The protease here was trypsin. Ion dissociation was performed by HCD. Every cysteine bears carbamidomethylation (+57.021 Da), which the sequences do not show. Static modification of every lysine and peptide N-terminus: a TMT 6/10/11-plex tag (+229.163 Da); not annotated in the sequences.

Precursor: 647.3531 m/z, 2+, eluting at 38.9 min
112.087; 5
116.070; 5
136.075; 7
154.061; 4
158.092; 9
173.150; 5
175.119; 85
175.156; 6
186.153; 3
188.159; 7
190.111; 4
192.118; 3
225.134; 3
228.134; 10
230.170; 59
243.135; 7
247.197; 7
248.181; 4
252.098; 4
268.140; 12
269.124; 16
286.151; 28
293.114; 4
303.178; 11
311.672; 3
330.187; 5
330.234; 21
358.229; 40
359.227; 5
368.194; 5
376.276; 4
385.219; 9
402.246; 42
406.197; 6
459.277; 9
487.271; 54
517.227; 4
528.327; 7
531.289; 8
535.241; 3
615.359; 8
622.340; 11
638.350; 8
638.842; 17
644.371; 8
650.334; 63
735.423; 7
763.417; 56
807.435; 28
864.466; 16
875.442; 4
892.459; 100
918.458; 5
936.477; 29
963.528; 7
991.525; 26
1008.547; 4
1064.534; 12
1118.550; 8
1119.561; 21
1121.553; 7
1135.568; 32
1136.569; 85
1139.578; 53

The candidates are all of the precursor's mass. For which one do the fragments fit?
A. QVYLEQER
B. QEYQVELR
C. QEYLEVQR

Answer: C
How many b and y ions match? 3 for A, 7 for B and 13 for C.

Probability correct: 0.99
Annotated peaks:
ion	m/z
imm. R-NH3	112.087
imm. Y	136.075
y1-NH3	158.092
y1	175.119
int(VQ)	228.134
cleaved tag	230.170
int(LE)	243.135
y2-NH3	286.151
int(EY)	293.114
y2	303.178
a1	330.234
b1	358.229
y3-NH3	385.219
y3	402.246
int(EYL)	406.197
a2	459.277
b2	487.271
y4	531.289
int(EYLE)	535.241
a3	622.340
precursor-H2O++	638.350
precursor-NH3++	638.842
y5	644.371
b3	650.334
a4	735.423
b4	763.417
y6	807.435
a5	864.466
b5-NH3	875.442
b5	892.459
y7	936.477
a6	963.528
b6	991.525